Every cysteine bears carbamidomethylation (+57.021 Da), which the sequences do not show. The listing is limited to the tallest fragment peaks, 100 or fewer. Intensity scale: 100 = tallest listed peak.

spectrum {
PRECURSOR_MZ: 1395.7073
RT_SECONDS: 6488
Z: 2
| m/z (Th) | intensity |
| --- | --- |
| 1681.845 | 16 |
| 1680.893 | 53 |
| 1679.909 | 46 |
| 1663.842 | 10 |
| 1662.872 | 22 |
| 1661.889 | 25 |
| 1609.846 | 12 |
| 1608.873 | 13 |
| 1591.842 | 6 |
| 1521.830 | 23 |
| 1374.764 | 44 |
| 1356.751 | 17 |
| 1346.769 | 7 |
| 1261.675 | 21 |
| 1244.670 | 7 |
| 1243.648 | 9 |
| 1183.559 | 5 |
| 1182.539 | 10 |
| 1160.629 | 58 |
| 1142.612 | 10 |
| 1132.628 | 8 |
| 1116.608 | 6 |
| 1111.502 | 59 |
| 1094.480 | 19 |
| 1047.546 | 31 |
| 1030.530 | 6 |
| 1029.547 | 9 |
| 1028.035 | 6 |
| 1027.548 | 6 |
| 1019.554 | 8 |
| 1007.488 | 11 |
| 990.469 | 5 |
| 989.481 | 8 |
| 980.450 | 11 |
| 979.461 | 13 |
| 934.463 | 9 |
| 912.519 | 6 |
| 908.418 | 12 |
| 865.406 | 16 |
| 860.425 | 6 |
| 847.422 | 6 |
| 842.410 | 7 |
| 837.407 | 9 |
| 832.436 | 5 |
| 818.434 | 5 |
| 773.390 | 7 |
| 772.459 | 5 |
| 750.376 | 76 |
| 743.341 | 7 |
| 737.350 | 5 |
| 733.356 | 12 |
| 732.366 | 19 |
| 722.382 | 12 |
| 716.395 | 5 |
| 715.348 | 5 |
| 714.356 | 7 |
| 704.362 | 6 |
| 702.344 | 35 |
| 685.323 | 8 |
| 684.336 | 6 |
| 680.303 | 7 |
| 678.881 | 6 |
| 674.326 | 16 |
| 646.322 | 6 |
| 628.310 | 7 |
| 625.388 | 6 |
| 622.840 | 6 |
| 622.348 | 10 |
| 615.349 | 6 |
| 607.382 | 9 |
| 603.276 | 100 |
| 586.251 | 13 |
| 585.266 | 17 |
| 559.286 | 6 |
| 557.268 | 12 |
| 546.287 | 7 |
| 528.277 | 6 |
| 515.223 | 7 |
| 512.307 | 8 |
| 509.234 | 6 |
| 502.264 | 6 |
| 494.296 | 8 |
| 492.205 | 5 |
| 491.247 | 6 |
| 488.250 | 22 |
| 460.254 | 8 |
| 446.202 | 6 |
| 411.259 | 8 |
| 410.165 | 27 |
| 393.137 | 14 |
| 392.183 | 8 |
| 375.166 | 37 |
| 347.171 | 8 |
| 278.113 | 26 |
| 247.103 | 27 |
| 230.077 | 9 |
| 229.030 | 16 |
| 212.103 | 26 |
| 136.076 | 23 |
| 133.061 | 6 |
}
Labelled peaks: y1 (133.061) | imm Y (136.076) | internal PN (212.103) | y2-NH3 (230.077) | y2 (247.103) | internal NY (278.113) | internal PNY (375.166) | internal YLD (392.183) | y3-NH3 (393.137) | y3 (410.165) | internal PSLI (411.259) | internal APNY (446.202) | internal PNYL (488.250) | internal YLDV (491.247) | y4-NH3 (492.205) | y4 (509.234) | internal PSLIT (512.307) | b5-H2O (528.277) | b5 (546.287) | internal PNYLD (603.276) | internal PSLITI (625.388) | b13-H2O^2+ (678.881) | internal PNYLDV (702.344) | a7 (722.382) | b7-H2O (732.366) | b7-NH3 (733.356) | y6 (737.350) | b7 (750.376) | b8 (847.422) | b9 (934.463) | a10 (1019.554) | b10 (1047.546) | y9-NH3 (1094.480) | y9 (1111.502) | a11 (1132.628) | b11-H2O (1142.612) | b11 (1160.629) | y10 (1182.539) | b12 (1261.675) | a13 (1346.769) | b13-H2O (1356.751) | b13 (1374.764) | b14 (1521.830) | b15-NH3 (1591.842) | b15 (1608.873) | b16-H2O (1661.889) | b16-NH3 (1662.872) | b16 (1679.909)
Best match: KSQTTGFPSLITIFSAPNYLDVYNN (firm)
Modified residues: none | Molecular formula: C128H192N30O40 | Theoretical neutral mass: 2789.3912 Da | Precursor mass error: +3.2 ppm | Explained intensity: 67% | Cleavages seen: 16 of 24 | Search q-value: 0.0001 | Order taken from the database: K1-T5, G6-F7, P17-Y19, L20-D21

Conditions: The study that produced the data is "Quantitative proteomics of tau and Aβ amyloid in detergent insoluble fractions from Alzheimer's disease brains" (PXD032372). The sample originates from Homo sapiens. Cleaved with Lys-N. Spectra were recorded on Orbitrap Eclipse using HCD fragmentation.